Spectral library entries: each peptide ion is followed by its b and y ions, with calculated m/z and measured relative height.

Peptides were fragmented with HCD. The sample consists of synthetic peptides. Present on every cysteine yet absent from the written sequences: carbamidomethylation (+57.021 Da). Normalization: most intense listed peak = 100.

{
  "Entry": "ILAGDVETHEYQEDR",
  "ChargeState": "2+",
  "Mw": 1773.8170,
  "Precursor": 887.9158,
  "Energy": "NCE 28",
  "mz_array": [774.832, 831.374, 1077.460, 1206.502, 976.412, 227.175, 739.313, 839.353, 710.310, 653.289, 175.119, 1548.656, 1477.619, 1305.571, 290.146, 470.261, 1065.521, 936.479, 547.247, 419.188, 710.802, 1228.584, 569.329, 298.213, 698.372, 1600.713, 539.233, 1420.598, 1485.686, 799.420, 1356.643, 488.710],
  "intensity_array": [100, 38, 35, 31, 30, 29, 27, 24, 21, 17, 17, 16, 13, 13, 12, 11, 10, 8, 8, 8, 7, 6, 6, 6, 6, 5, 5, 4, 4, 4, 2, 2],
  "ion": ["y13++", "y14++", "y8+", "y9+", "y7+", "b2+", "y12++", "y6+", "y5+", "y10++", "y1+", "y13+", "y12+", "y10+", "y2+", "b5+", "b10+", "b9+", "y4+", "y3+", "y11++", "b11+", "b6+", "b3+", "b7+", "b14+", "y8++", "y11+", "b13+", "b8+", "b12+", "y7++"]
}

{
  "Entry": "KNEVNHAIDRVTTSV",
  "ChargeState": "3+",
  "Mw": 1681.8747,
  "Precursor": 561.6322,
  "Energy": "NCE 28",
  "mz_array": [361.683, 397.201, 777.897, 205.118, 890.494, 783.405, 118.086, 777.410, 739.889, 961.531, 549.799, 585.299, 720.876, 453.743, 689.365, 722.358, 511.257, 656.354, 306.166, 638.841, 662.383, 589.307, 606.820, 243.145, 445.751, 793.395, 372.188, 407.214, 481.269, 471.256, 1098.590, 1212.633],
  "intensity_array": [100, 91, 67, 66, 62, 38, 31, 27, 27, 24, 16, 16, 15, 15, 14, 14, 10, 7, 7, 7, 6, 5, 5, 3, 3, 3, 3, 2, 2, 2, 1, 1],
  "ion": ["b6++", "b7++", "y14++", "y2+", "y8+", "b14++", "y1+", "y7+", "b13++", "y9+", "y10++", "b5+", "y13++", "b8++", "b12++", "b6+", "b9++", "y12++", "y3+", "b11++", "y6+", "b10++", "y11++", "b2+", "y8++", "b7+", "b3+", "y4+", "y9++", "b4+", "y10+", "y11+"]
}

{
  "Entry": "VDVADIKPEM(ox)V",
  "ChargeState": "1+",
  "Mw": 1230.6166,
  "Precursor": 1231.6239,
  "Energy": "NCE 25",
  "mz_array": [613.319, 500.235, 732.396, 619.312, 491.217, 741.414, 1017.529, 847.423, 967.509, 1132.555, 1114.545, 838.467, 314.171, 918.460, 385.208, 215.103],
  "intensity_array": [100, 65, 58, 57, 35, 25, 24, 10, 10, 9, 8, 8, 7, 7, 5, 3],
  "ion": ["b6+", "b5+", "y6+", "y5+", "y4+", "b7+", "y9+", "y7+", "b9+", "y10+", "b10+", "b8+", "b3+", "y8+", "b4+", "b2+"]
}

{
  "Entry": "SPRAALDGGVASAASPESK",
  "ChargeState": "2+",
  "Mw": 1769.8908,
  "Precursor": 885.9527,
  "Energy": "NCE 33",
  "mz_array": [460.240, 711.378, 1311.665, 234.145, 547.272, 1224.633, 1060.527, 995.527, 1153.596, 618.309, 924.490, 776.378, 689.346, 1082.559, 1537.760, 847.416, 825.421, 147.113, 462.749, 498.267, 363.187, 793.910, 596.352, 424.211, 341.193, 541.783, 1288.638, 483.267, 612.820, 185.092, 1175.554, 656.336, 842.437, 1430.712, 769.384, 812.900, 768.400],
  "intensity_array": [100, 66, 57, 54, 40, 29, 24, 18, 14, 14, 14, 13, 11, 11, 10, 9, 9, 7, 7, 6, 6, 6, 5, 4, 4, 4, 4, 4, 2, 2, 2, 2, 2, 2, 2, 2, 1],
  "ion": ["y4+", "b7+", "b15+", "y2+", "y5+", "b14+", "y12+", "b11+", "b13+", "y6+", "b10+", "y8+", "y7+", "b12+", "b17+", "y9+", "b9+", "y1+", "b10++", "b11++", "y3+", "y17++", "b6+", "y9++", "b3+", "b12++", "y14+", "b5+", "b14++", "b2+", "y13+", "b15++", "y18++", "y16+", "b17++", "b18++", "b8+"]
}

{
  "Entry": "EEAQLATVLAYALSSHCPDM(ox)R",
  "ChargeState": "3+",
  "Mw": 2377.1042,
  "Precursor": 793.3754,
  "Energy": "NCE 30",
  "mz_array": [904.427, 868.908, 259.092, 322.154, 960.969, 768.850, 534.234, 712.308, 1005.388, 818.385, 458.188, 676.790, 694.265, 1189.509, 1118.472, 330.130, 918.356, 1352.572, 1060.517, 571.272, 831.324, 1024.998, 175.119, 1423.609, 595.258, 1536.693, 642.309, 503.197, 559.740],
  "intensity_array": [100, 66, 52, 52, 50, 40, 27, 26, 26, 25, 22, 20, 20, 18, 18, 17, 15, 14, 14, 12, 11, 11, 11, 9, 7, 5, 4, 4, 3],
  "ion": ["y16++", "y15++", "b2+", "y2+", "y17++", "y13++", "y4+", "y12++", "y8+", "y14++", "b4+", "y11++", "y5+", "y10+", "y9+", "b3+", "y7+", "y11+", "y19++", "b5+", "y6+", "y18++", "y1+", "y12+", "y10++", "y13+", "b6+", "y8++", "y9++"]
}

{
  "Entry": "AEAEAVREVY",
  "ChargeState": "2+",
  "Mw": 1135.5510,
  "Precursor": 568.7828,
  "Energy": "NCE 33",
  "mz_array": [936.479, 201.087, 736.399, 182.081, 865.441, 856.416, 665.362, 272.124, 566.293, 955.484, 401.167, 428.712, 1065.521, 281.150],
  "intensity_array": [100, 82, 61, 44, 40, 27, 27, 23, 16, 12, 6, 4, 4, 3],
  "ion": ["y8+", "b2+", "y6+", "y1+", "y7+", "b8+", "y5+", "b3+", "y4+", "b9+", "b4+", "b8++", "y9+", "y2+"]
}

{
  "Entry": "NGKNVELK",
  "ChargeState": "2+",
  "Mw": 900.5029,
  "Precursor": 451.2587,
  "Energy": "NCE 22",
  "mz_array": [260.197, 642.321, 394.237, 602.351, 147.113, 755.405, 365.727, 787.467, 730.446, 389.239, 513.278, 488.308, 172.072, 300.167, 414.210, 321.664, 378.206],
  "intensity_array": [100, 71, 60, 51, 36, 23, 22, 17, 12, 8, 8, 8, 7, 6, 4, 3, 1],
  "ion": ["y2+", "b6+", "y7++", "y5+", "y1+", "b7+", "y6++", "y7+", "y6+", "y3+", "b5+", "y4+", "b2+", "b3+", "b4+", "b6++", "b7++"]
}

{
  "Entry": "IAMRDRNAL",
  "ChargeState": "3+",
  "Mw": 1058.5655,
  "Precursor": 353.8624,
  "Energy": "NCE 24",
  "mz_array": [473.748, 438.229, 473.283, 464.743, 132.102, 185.128, 429.224, 588.310, 203.139],
  "intensity_array": [100, 17, 3, 2, 2, 1, 1, 1, 1],
  "ion": ["y8++", "y7++", "y4+", "b8++", "y1+", "b2+", "b7++", "y5+", "y2+"]
}

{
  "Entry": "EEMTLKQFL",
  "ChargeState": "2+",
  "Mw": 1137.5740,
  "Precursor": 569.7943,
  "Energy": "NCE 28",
  "mz_array": [259.092, 132.102, 648.408, 880.496, 535.324, 749.456, 279.170, 860.418],
  "intensity_array": [100, 98, 84, 72, 71, 69, 55, 55],
  "ion": ["b2+", "y1+", "y5+", "y7+", "y4+", "y6+", "y2+", "b7+"]
}